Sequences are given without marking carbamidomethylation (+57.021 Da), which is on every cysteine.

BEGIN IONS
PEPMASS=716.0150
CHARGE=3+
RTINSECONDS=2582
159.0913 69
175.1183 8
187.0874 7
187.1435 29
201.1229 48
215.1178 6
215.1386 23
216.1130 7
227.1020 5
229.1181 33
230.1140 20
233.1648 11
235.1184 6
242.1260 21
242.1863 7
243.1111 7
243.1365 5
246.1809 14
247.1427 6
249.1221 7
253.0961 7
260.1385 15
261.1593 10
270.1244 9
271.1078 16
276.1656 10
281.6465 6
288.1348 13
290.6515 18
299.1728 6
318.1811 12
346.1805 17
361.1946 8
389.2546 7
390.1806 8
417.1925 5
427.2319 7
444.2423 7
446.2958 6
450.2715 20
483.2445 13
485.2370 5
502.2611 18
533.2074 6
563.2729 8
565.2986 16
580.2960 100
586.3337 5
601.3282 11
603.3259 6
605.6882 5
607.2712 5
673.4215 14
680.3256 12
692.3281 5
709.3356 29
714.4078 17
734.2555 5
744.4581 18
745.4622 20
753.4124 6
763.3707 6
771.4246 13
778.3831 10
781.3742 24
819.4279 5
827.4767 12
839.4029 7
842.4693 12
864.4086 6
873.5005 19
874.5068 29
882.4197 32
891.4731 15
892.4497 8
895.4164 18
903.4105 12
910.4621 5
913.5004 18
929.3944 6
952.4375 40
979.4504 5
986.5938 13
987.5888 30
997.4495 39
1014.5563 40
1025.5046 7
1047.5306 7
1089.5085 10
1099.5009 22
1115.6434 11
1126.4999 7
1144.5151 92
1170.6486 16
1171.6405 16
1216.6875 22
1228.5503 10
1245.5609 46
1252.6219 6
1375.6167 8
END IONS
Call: VELKDSVFEFGWEPHGNR (0.99)
Formula: C98H140N26O29
Precursor error: -2.2 ppm
Share of listed intensity explained: 33%
Cleavages seen: 12 of 17
From protein: Eukaryotic translation initiation factor 3 subunit B (PRT1, P06103)
Protein positions: 483-500
Neutral mass: 2145.023 Da
Residues whose order the peaks leave open: V1-E2, L3-D5, S6-V7, G16-N17
Interpreted peaks:
175.1183,y1
346.1805,y3
483.2445,y4
242.1260,y4++
580.2960,y5
290.6515,y5++
709.3356,y6
895.4164,y7
952.4375,y8
1099.5009,y9
1228.5503,y10
1375.6167,y11
781.3742,y13++
229.1181,b2
771.4246,b7
1047.5306,b9
563.2729,y5-NH3
753.4124,b7-H2O
201.1229,a2
444.2423,LKDS internal
159.0913,W immonium
Probably mixed in: WTFDTTDDGFVK, 2+, precursor 716.33. Ions: y2 246.1809, b2 288.1348, y4 450.2715, y5 565.2986, y6 680.3256, y8 882.4197, y9 997.4495, y10 1144.5151, y11 1245.5609

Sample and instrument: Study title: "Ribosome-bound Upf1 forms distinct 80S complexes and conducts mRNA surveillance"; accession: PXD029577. The biological source of the sample is Saccharomyces cerevisiae. Sample conditions: method: Orbitrap Fusion Lumos, C-terminal FLAG tag dataset. Protease: trypsin.